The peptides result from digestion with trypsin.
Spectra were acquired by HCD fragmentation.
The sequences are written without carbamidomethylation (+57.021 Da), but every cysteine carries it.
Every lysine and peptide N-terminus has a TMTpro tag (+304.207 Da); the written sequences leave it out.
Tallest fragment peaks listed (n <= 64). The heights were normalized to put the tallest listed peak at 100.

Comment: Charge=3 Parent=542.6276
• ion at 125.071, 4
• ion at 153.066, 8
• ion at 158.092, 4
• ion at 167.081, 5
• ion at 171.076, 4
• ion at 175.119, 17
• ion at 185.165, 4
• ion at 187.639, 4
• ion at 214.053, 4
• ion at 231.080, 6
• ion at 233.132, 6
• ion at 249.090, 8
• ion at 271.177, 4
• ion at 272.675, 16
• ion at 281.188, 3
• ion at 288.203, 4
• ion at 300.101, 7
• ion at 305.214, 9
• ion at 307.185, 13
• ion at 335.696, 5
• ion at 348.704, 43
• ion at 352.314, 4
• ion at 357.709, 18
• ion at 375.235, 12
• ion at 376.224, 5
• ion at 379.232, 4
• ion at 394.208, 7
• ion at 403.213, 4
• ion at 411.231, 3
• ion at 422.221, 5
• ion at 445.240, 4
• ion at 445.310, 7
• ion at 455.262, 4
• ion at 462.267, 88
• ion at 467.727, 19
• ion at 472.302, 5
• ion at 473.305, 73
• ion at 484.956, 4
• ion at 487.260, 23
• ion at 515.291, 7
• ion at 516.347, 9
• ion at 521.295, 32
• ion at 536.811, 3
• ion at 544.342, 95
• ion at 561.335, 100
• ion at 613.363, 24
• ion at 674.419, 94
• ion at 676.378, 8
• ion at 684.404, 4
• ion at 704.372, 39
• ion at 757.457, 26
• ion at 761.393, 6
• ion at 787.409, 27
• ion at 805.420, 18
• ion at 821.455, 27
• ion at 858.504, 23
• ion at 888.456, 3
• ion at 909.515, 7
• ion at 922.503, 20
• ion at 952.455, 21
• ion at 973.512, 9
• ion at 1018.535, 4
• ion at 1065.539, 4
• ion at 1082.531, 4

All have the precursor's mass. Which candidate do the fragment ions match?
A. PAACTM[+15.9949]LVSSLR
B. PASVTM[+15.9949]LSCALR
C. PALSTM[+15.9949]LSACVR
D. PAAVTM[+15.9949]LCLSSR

A: PAACTM[+15.9949]LVSSLR. The number of matched b and y ions is 16 for A, 3 for B, 2 for C and 5 for D.

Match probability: 99%
Peaks accounted for:
y1-NH3	158.092
y1	175.119
internal TM[+15.9949]-H2O	231.080
internal TM[+15.9949]	249.090
y2-NH3	271.177
y2	288.203
cleaved tag	305.214
y3	375.235
y7-CH4SO++	379.232
y7++	411.231
y4-NH3	445.240
a2	445.310
y4	462.267
b2	473.305
a3	516.347
p-CH4SO+++	521.295
b3	544.342
y5	561.335
y6	674.419
a4	676.378
b4	704.372
y7-CH4SO	757.457
b5-H2O	787.409
b5	805.420
y7	821.455
y8-CH4SO	858.504
b6-CH4SO	888.456
y8	922.503
b6	952.455
y9-CH4SO	1018.535
b7	1065.539
y9	1082.531